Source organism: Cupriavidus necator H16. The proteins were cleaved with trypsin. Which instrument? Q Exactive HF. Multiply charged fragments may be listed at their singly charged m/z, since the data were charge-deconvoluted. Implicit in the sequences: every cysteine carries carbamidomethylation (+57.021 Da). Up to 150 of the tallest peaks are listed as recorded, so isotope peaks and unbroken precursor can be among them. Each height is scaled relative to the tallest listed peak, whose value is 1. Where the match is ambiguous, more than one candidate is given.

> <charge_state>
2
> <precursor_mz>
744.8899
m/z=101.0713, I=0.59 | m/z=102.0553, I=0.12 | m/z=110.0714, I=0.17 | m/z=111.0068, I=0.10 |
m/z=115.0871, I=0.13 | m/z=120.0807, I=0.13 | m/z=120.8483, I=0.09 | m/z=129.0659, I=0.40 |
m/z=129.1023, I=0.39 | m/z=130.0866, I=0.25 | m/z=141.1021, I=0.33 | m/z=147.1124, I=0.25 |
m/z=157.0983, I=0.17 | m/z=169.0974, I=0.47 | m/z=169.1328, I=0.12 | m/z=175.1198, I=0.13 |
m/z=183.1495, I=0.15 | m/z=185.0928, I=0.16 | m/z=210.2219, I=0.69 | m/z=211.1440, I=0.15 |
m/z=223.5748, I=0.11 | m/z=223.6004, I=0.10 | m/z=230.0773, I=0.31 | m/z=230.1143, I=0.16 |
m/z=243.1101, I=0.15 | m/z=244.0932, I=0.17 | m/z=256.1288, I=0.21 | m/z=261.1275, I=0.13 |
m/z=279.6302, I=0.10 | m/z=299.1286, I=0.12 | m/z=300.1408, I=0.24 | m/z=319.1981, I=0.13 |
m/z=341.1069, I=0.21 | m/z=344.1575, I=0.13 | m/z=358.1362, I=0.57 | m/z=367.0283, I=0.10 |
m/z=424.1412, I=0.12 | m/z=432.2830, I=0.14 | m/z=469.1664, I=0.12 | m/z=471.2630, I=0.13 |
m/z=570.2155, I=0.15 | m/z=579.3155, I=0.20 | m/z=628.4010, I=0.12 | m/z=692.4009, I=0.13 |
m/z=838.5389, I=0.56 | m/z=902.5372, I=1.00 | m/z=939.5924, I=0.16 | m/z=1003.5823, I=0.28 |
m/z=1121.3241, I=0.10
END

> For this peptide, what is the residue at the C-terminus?
Lysine, written K.

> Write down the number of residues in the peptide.
14 residues in total.

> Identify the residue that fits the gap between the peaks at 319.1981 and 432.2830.
Taking the difference yields 113.0849, in agreement with leucine or isoleucine (L/I), residue mass 113.0841.

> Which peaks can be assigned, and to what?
[(147.1124, "y1 +K"), (319.1981, "y3 +TA"), (432.2830, "y4 +L"), (579.3155, "y5 +M(ox)"), (692.4009, "y6 +I"), (902.5372, "y8 +PI"), (1003.5823, "y9 +T"), (129.0659, "b2 +GA"), (243.1101, "b3 +N"), (358.1362, "b4 +D"), (129.1023, "y1-18"), (130.0866, "y1-17"), (628.4010, "y6-64"), (838.5389, "y8-64"), (939.5924, "y9-64"), (341.1069, "b4-17"), (469.1664, "b5-17"), (570.2155, "b6-17"), (101.0713, "a2"), (183.1495, "int PI-28"), (211.1440, "int PI"), (230.0773, "int ND"), (230.1143, "int QT"), (244.0932, "int DQ"), (261.1275, "int IM(ox)"), (471.2630, "int PIIM(ox)")]

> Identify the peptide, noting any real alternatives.
1. GANDQTPIIM(ox)LTAK [99%]

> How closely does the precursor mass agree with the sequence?
Since the calculated m/z is 744.8900, the error works out to -0.1 ppm.

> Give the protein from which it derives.
Response regulator, OmpR-family (ompR, Q0KBM3), residues 73 to 86.

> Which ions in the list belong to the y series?
y1, y3, y4, y5, y6, y8 and y9.

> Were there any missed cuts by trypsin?
None were missed.